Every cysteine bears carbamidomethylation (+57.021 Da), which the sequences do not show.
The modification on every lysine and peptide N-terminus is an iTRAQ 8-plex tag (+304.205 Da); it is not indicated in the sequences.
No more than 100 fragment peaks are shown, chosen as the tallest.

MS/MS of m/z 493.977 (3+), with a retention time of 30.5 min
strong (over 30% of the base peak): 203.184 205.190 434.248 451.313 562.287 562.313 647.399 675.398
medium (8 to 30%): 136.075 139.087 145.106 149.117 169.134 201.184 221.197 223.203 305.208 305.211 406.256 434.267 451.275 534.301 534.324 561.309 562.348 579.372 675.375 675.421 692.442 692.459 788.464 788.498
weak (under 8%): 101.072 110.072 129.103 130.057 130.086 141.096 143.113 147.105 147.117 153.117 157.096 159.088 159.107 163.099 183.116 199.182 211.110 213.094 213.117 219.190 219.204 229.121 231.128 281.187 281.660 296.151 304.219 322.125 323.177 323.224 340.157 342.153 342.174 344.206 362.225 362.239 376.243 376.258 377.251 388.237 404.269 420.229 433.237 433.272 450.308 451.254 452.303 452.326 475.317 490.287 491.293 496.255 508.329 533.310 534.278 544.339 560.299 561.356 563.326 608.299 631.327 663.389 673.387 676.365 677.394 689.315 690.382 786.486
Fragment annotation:
ion	m/z
y1 +K	451.313
y2 +Q	579.372
y3 +L	692.459
b1 +E	434.248
b2 +Q	562.313
b3 +I	675.398
b4 +L	788.498
y2-NH3	562.348
y3-NH3	675.421
a1	406.256
a2	534.324
a3	647.399
immonium Q	101.072
cleaved tag	305.211
Leading candidate: EQILLQK
Match confidence: 98%
Mods: only the fixed ones
Chemical formula: C53[13C]14H118N16[15N]2O18
Calculated monoisotopic mass: 1478.9282 Da
Matched intensity: 38%
Source protein: Actinin alpha 2 (ACTN2, A0ABI7XGL5)
Species: Felis catus
Precursor neutral mass: 1478.909 Da

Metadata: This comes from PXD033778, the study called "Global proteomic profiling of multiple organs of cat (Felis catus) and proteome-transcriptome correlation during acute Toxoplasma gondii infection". Sample: Felis catus. The sample: time: 7 days post-infection. Protease used: trypsin. The instrument was TripleTOF 5600.